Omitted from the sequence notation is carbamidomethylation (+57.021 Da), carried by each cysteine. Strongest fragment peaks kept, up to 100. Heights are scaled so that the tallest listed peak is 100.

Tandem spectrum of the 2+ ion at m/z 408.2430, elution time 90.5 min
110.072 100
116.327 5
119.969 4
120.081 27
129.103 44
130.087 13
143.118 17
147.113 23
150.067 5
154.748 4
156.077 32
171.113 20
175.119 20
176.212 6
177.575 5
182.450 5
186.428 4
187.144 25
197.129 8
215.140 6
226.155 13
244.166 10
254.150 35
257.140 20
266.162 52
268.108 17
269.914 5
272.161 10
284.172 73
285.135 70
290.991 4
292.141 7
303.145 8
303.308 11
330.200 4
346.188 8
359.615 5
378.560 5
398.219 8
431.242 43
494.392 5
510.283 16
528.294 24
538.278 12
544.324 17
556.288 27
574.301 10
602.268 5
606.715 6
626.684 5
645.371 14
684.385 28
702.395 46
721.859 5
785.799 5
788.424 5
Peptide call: IGTIFHK - 0.99
Theoretical neutral mass: 814.4701 Da
Intensity explained: 70%
Bonds covered: 6 of 6
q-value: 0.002
Residues whose order the peaks leave open: none
Fragment ions:
147.113	y(1)
284.172	y(2)
431.242	y(3)
544.324	y(4)
645.371	y(5)
702.395	y(6)
171.113	b(2)
272.161	b(3)
129.103	y(1)-18
130.087	y(1)-17
266.162	y(2)-18
684.385	y(6)-18
254.150	b(3)-18
143.118	a(2)
244.166	a(3)
187.144	int. TI-28
197.129	int. TI-18
215.140	int. TI
257.140	int. FH-28
285.135	int. FH
398.219	int. IFH
110.072	imm(H)
120.081	imm(F)

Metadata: The sample was obtained from Mus musculus. The sample: strain: C57BL/6J; material: isolated lung alveolar type 2 cells; genotype: Sftpc I73T knock-in (I73T/CreERT). Proteins were cut into peptides with trypsin. MS instrument: Q Exactive HF | fragmentation: HCD.